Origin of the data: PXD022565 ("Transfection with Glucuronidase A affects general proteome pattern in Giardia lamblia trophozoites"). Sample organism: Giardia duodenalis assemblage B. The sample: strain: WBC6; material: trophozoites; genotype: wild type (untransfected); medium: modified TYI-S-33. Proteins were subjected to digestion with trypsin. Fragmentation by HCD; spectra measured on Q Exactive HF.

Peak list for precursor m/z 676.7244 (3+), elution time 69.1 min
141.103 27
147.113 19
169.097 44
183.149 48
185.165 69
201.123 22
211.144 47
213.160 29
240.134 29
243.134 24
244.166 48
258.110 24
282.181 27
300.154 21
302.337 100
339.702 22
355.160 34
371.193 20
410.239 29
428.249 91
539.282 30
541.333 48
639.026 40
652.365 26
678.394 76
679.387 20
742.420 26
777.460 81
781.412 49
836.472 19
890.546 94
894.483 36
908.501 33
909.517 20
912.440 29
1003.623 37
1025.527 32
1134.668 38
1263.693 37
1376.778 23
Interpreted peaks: 147.113 -> y1, 244.166 -> y2, 428.249 -> y4, 541.333 -> y5, 678.394 -> y6, 339.702 -> y6++, 777.460 -> y7, 890.546 -> y8, 1003.623 -> y9, 1134.668 -> y10, 1263.693 -> y11, 1376.778 -> y12, 909.517 -> y17++, 639.026 -> y18+++, 211.144 -> b2, 282.181 -> b3, 539.282 -> b6, 652.365 -> b7, 894.483 -> b9, 1025.527 -> b10, 410.239 -> y4-H2O, 183.149 -> a2, 141.103 -> int PA-CO, 169.097 -> int PA, 185.165 -> int IV-CO, 213.160 -> int IV, 240.134 -> int PAA, 243.134 -> int LE, 258.110 -> int AAD, 300.154 -> int DAL, 355.160 -> int PAAD, 371.193 -> int ADAL
Proposed peptide: LPAADALLEMIIVHLPSPK
Match confidence: very high
Modified residues: none
Error: +1.2 ppm
Explained intensity: 81%
Cleavages seen: 15 of 18
Source protein: Protein Translation Elongation factor 2 (EF-2) (QR46_1356, A0A132NX19)
Precursor neutral mass: 2027.151 Da
Stretches of unproven order: A4-A6, P16-S17